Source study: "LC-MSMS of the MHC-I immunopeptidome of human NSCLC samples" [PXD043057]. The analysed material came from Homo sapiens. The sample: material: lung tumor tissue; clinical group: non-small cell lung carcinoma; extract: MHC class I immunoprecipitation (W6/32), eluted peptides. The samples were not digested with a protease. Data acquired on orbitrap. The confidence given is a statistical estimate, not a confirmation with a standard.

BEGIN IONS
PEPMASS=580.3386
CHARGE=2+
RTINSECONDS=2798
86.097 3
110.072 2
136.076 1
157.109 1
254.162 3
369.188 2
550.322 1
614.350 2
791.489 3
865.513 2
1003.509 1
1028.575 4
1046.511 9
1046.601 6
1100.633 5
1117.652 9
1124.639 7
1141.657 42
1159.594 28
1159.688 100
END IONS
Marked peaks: 791.489 = y6; 254.162 = b2; 369.188 = b3; 865.513 = b7; 1028.575 = b8; 86.097 = L/I immonium; 136.076 = Y immonium
Top hit: RPDLARRYL
How sure: good, 90%
Formula: C51H86N18O13
Precursor mass error: +0.4 ppm
Intensity explained: 8%
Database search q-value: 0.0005
Protein's organism: Homo sapiens